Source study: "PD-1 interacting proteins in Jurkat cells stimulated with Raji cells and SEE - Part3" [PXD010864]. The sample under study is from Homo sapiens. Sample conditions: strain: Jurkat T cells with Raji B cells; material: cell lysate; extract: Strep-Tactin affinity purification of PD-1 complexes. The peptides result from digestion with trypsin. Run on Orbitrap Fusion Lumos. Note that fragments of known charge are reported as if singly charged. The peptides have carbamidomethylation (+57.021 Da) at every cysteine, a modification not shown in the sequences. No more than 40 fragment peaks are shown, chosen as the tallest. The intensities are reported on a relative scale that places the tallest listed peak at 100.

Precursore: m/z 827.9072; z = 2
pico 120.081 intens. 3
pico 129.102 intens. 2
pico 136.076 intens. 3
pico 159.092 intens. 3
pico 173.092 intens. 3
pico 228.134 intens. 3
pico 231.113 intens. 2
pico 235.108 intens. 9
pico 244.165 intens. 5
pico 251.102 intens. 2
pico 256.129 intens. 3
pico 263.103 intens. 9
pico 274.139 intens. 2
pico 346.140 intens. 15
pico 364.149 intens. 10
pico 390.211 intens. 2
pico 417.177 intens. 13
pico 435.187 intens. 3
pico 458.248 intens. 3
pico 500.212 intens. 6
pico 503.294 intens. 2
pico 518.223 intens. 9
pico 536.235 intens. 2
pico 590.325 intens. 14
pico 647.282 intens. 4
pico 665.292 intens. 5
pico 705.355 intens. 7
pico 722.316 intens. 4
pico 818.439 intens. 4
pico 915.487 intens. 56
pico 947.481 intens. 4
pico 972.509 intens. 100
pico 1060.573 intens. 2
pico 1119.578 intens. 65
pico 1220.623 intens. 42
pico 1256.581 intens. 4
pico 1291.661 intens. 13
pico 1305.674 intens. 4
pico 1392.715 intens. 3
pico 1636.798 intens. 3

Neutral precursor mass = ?
1653.800 Da = 2 × (m/z − 1.00728).

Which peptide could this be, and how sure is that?
DFTATFGPLDSLNTR
Confidence: 0.99

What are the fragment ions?
y3 +NTR 390.21
y4 +L 503.29
y5 +S 590.33
y6 +D 705.36
y7 +L 818.44
y8 +P 915.49
y8²⁺ 458.25
y9 +G 972.51
y10 +F 1119.58
y11 +T 1220.62
y12 +A 1291.66
y13 +T 1392.72
b2 +DF 263.10
b3 +T 364.15
b4 +A 435.19
b5 +T 536.24
b3-H2O 346.14
b4-H2O 417.18
b5-H2O 518.22
b6-H2O 665.29
b7-H2O 722.32
a2 235.11
internal TA 173.09
internal LN 228.13
internal TAT-H2O 256.13
internal TAT 274.14
imm(F) 120.08